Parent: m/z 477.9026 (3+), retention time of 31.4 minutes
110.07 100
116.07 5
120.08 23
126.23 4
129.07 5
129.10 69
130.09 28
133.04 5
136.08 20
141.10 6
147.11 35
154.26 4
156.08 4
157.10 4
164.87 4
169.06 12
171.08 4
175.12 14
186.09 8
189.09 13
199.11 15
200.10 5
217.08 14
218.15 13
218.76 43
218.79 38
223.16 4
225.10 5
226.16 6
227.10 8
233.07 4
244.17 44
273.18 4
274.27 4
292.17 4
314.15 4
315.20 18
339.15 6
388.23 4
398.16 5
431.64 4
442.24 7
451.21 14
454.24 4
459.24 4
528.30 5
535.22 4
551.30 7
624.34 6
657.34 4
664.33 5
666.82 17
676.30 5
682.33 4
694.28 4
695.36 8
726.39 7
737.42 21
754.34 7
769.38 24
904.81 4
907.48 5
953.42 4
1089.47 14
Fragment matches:
y1: 147.11
y2: 244.17
y4: 528.30
y5: 657.34
y7: 907.48
y7++: 454.24
y11++: 666.82
b2: 157.10
y1-NH3: 130.09
y2-H2O: 226.16
a2: 129.10
immonium H: 110.07
immonium F: 120.08
immonium C(cam): 133.04
Candidate sequences:
1) VGC[+57.0215]AHHIEFHPK, 99%
Molecular formula: C64H94N20O16S; Error: -1.2 ppm; Bonds covered: 7 of 11; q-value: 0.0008; Precursor neutral mass: 1430.686 Da

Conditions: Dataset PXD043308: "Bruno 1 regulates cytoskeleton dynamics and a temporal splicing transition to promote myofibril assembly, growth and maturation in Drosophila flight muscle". The material is from Drosophila melanogaster. For digestion, trypsin was used. Setup: Q Exactive HF, HCD.